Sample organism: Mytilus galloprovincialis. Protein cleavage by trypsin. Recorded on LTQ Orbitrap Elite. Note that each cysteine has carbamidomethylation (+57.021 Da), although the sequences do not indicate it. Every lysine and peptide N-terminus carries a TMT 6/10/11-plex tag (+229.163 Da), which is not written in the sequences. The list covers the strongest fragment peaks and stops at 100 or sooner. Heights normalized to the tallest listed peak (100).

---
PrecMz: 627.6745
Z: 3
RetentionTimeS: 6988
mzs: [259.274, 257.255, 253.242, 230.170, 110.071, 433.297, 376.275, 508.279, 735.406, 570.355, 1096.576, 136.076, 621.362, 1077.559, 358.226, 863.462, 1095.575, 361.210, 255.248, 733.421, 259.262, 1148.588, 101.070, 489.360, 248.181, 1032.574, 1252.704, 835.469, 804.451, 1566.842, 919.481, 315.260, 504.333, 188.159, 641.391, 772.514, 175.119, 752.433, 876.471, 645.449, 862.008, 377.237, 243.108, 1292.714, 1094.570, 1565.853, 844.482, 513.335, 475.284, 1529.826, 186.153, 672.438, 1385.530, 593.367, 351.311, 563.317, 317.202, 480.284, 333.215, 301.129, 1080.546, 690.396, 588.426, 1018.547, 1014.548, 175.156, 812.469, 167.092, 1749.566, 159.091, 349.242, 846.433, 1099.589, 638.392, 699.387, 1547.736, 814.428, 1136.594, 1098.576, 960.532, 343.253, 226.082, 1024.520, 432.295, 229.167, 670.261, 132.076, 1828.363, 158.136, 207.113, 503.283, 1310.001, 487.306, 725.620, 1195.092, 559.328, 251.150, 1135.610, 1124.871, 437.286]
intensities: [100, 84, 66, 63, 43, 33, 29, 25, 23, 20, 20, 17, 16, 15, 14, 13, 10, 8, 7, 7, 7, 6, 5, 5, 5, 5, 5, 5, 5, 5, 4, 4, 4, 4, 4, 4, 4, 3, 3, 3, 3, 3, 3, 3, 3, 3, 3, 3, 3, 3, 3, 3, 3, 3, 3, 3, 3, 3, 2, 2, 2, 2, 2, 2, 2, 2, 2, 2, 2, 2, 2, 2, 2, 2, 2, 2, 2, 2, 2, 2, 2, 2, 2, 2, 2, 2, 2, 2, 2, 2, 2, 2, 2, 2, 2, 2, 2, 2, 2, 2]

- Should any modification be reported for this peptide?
  The answer is no.

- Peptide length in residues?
  12 residues.

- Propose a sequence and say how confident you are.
  #1 MFINQVDAYHGK - 99%

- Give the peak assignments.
  101.07 (imm. Q) | 110.07 (imm. H) | 136.08 (imm. Y) | 230.17 (tag ion) | 333.22 (a1+) | 361.21 (b1+) | 376.28 (y1+) | 433.30 (y2+) | 480.28 (a2+) | 508.28 (b2+) | 570.36 (y3+) | 593.37 (a3+) | 621.36 (b3+) | 733.42 (y4+) | 735.41 (b4+) | 804.45 (y5+) | 835.47 (a5+) | 846.43 (b5-NH3+) | 863.46 (b5+) | 919.48 (y6+) | 1018.55 (y7+) | 1077.56 (b7+) | 1148.59 (b8+)